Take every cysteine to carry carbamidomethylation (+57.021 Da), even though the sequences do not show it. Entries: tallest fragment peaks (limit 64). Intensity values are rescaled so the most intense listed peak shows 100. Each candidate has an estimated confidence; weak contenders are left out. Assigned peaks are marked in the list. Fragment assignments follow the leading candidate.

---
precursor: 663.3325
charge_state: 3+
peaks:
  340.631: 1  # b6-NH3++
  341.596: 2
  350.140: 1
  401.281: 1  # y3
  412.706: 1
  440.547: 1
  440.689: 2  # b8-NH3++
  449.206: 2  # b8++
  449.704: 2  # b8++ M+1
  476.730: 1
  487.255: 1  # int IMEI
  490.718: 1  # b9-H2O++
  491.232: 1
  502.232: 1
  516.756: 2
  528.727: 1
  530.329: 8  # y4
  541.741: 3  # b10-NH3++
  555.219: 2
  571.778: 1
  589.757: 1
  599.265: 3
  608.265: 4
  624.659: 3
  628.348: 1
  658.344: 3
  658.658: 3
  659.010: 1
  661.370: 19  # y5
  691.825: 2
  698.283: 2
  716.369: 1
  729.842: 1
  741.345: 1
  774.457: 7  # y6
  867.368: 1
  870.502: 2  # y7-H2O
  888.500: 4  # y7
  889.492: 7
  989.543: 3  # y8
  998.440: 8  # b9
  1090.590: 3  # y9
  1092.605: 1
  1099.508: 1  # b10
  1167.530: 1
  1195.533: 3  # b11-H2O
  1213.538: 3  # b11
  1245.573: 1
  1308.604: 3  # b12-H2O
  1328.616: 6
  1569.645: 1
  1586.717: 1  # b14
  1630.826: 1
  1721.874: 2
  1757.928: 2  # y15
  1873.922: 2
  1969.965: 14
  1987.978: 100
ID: NN[Deamidated]KDSHSLTTNIMEILR at M+1
Assignment confidence: probable
Modifications: deamidation on N2
Calculated monoisotopic mass: 1985.9840 Da
Bond coverage: 8 of 16
Organism: Homo sapiens
Measured neutral mass: 1986.976 Da (M+1 peak)
Stretches of unproven order: N1-N2, K3-L8, I15-R17

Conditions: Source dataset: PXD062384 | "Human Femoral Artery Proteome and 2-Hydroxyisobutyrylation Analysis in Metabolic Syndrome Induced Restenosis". The specimen is from Homo sapiens. Protein digestion was performed with trypsin. For these measurements the instrument was timsTOF Pro. Processing: isotope clusters collapsed and converted to charge 1; other peaks left as measured.